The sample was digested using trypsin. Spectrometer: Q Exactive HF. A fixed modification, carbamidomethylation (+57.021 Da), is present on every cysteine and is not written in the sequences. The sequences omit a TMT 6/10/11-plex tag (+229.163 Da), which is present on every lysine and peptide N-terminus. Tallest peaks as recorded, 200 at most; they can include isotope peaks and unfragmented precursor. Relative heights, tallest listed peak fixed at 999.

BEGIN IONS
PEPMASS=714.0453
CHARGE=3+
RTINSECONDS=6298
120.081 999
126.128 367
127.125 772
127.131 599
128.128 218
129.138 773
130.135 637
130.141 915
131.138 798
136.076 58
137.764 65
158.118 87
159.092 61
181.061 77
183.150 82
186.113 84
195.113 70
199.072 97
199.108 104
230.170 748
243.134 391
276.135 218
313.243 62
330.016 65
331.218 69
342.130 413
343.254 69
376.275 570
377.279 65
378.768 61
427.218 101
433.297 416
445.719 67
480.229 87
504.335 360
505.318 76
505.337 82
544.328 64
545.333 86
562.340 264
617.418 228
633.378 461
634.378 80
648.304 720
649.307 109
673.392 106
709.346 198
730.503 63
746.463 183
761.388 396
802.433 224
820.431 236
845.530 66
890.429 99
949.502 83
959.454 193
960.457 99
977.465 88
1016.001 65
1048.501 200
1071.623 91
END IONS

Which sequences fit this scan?
- TSDDIESAFQALAEGK (prob. 0.99)

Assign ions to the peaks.
y1 376.275, y2 433.297, y3 562.340, y4 633.378, y5 746.463, b1 331.218, b4 648.304, b5 761.388, b6 890.429, b7 977.465, b8 1048.501, y3-H2O 544.328, b7-H2O 959.454, int. IE 243.134, int. FQ 276.135, imm(F) 120.081, whole tag 230.170, tag reporter 126.128, tag reporter 127.125, tag reporter 127.131, tag reporter 128.128, tag reporter 129.138, tag reporter 130.135, tag reporter 130.141, tag reporter 131.138, y1 iso1 377.279, y4 iso1 634.378, b4 iso1 649.307, b7-H2O iso1 960.457

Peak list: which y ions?
y1, y2, y3, y4 and y5.

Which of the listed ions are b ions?
b1, b4, b5, b6, b7 and b8.

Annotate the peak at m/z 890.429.
Peak at m/z 890.429, assigned b6: the first 6 residues (TSDDIE), charge 1+.

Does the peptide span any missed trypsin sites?
No missed sites.